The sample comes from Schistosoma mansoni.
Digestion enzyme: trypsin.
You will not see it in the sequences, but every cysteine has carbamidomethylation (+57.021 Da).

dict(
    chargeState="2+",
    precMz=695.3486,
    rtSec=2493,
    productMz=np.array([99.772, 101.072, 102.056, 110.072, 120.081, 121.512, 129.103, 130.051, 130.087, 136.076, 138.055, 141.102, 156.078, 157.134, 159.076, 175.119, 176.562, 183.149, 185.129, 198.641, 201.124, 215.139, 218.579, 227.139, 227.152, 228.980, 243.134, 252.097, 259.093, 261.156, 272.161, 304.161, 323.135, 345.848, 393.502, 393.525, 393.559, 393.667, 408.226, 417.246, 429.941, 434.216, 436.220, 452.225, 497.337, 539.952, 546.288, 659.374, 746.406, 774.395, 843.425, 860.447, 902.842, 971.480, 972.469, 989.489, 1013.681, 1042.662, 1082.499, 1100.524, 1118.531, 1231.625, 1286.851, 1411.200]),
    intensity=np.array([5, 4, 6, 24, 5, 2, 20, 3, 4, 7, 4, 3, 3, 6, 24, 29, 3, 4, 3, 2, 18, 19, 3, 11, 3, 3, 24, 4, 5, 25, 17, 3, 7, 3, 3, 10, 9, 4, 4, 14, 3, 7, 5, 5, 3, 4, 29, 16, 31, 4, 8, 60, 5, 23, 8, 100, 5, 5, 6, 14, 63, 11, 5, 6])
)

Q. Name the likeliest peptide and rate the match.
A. SALEENSIELER - 0.99

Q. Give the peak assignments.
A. Imm-E at 102.06; int(AL-CO) at 157.13; b2 at 159.08; y1 at 175.12; int(AL) at 185.13; int(SI) at 201.12; int(LE-CO) at 215.14; int(LE) at 243.13; int(EE) at 259.09; b3 at 272.16; y2 at 304.16; y3 at 417.25; y4 at 546.29; y5 at 659.37; y6 at 746.41; y7-NH3 at 843.43; y7 at 860.45; y8-H2O at 971.48; y8-NH3 at 972.47; y8 at 989.49; y9-H2O at 1100.52; y9 at 1118.53; y10 at 1231.63

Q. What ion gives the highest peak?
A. m/z 989.489 is identified as y8, representing the last 8 residues (ENSIELER), charge 1+.